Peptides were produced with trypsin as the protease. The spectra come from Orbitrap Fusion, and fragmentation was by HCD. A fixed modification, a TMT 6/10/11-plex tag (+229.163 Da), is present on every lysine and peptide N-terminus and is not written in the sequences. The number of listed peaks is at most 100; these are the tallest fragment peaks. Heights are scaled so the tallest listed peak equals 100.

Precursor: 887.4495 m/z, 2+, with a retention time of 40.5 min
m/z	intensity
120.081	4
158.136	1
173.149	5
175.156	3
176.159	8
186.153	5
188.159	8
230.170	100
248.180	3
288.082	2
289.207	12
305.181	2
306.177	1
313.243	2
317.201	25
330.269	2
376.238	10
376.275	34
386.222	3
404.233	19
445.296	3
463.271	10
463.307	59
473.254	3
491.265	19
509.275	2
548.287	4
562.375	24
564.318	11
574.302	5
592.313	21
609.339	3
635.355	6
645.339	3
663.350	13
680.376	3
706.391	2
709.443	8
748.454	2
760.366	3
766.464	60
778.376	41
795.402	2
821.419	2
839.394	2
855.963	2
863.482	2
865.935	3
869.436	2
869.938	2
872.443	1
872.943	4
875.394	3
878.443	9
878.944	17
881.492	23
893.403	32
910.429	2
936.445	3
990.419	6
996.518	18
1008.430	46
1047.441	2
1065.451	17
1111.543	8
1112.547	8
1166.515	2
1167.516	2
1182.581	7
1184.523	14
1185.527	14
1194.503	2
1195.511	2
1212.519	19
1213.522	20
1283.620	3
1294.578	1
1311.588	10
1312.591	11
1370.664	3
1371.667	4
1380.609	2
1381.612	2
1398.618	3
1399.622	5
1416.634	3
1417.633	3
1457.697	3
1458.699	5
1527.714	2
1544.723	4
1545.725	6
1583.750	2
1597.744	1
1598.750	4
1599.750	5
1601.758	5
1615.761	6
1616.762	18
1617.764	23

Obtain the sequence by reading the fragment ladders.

A neutral mass of 1772.884 Da follows from the precursor at m/z 887.4495 with charge 2+.

The y ladder begins at 19.018 (water plus a proton) and is read from the C-terminus:
y1 376.275: +357.257 = K(+229.16)
y2 463.307: +87.032 = S
y3 562.375: +99.068 = V
y4 709.443: +147.068 = F
y5 766.464: +57.021 = G
y6 881.492: +115.028 = D
y7 996.518: +115.026 = D
y8 1111.543: +115.025 = D
y9 1182.581: +71.038 = A
y10 1283.620: +101.039 = T
y11 1370.664: +87.044 = S
y12 1457.697: +87.033 = S
Difference between MH+ and the last y ion: 316.19 = S with the terminal +229.16

b series, read from the N-terminus, beginning at a proton (1.007):
b1 317.201: +316.194 = S with the terminal +229.16
b2 404.233: +87.032 = S
b3 491.265: +87.032 = S
b4 592.313: +101.048 = T
b5 663.350: +71.037 = A
b6 778.376: +115.026 = D
b7 893.403: +115.027 = D
b8 1008.430: +115.027 = D
b9 1065.451: +57.021 = G
b10 1212.519: +147.068 = F
b11 1311.588: +99.069 = V
b12 1398.618: +87.030 = S
Gap between the last b ion and the whole peptide (MH+, less water): 357.26 = K(+229.16)

The peptide SSSTADDDGFVSK is the match, with a theoretical mass of 1772.883 Da.

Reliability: 0.99
Fragment matches: 230.170 intact tag, 766.464 y5, 463.307 y2, 1008.430 b8, 778.376 b6, 376.275 y1, 893.403 b7, 317.201 b1, 562.375 y3, 881.492 y6, 592.313 b4, 1213.522 b10 13C, 491.265 b3, 404.233 b2, 1212.519 b10, 996.518 y7, 1065.451 b9, 878.944 precursor-H2O²⁺ 13C, 1185.527 a10 13C, 1184.523 a10, 663.350 b5, 289.207 a1, 564.318 a4, 1312.591 b11 13C, 376.238 a2, 463.271 a3, 1311.588 b11, 878.443 precursor-H2O²⁺, 1112.547 y8 13C, 709.443 y4, 1111.543 y8, 1182.581 y9, 990.419 b8-H2O, 635.355 a5, 1458.699 y12 13C, 574.302 b4-H2O, 1399.622 b12 13C, 120.081 Imm-F, 1371.667 y11 13C, 473.254 b3-H2O, 1457.697 y12, 1283.620 y10, 1370.664 y11, 1398.618 b12, 386.222 b2-H2O, 445.296 y2-H2O, 875.394 b7-H2O, 760.366 b6-H2O, 645.339 b5-H2O, 1381.612 b12-H2O 13C, 748.454 y5-H2O, 1195.511 b10-H2O 13C, 1047.441 b9-H2O, 1194.503 b10-H2O, 1380.609 b12-H2O, 863.482 y6-H2O, 288.082 int(DDG)